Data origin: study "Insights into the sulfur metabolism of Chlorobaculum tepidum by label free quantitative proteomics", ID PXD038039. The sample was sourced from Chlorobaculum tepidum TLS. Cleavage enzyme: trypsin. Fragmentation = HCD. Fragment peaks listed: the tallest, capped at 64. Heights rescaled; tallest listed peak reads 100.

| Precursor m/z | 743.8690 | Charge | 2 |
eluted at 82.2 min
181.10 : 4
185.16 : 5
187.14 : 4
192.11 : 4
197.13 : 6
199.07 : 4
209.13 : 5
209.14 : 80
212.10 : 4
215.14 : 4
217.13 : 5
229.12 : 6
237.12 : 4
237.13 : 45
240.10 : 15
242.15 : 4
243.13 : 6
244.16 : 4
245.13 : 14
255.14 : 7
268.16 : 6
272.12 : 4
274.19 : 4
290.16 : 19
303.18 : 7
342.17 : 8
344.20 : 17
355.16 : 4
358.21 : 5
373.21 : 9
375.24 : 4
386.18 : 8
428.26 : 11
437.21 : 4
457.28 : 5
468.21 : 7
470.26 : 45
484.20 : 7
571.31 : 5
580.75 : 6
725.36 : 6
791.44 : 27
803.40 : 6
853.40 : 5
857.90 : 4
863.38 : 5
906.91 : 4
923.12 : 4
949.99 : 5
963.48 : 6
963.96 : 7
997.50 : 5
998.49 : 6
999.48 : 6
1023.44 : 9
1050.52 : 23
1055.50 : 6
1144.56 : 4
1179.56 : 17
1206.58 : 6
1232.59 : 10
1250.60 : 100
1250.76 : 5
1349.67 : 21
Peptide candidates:
* HVAESGDTIW[Oxidation]TVR: 0.70
Interpreted peaks: 274.19 -> y2, 375.24 -> y3, 791.44 -> y6, 1050.52 -> y9, 1179.56 -> y10, 1250.60 -> y11, 1349.67 -> y12, 237.13 -> b2, 437.21 -> b4, 358.21 -> y3-NH3, 1232.59 -> y11-H2O, 290.16 -> b3-H2O, 209.14 -> a2, 187.14 -> int(TI-CO), 197.13 -> int(TI-H2O), 215.14 -> int(TI)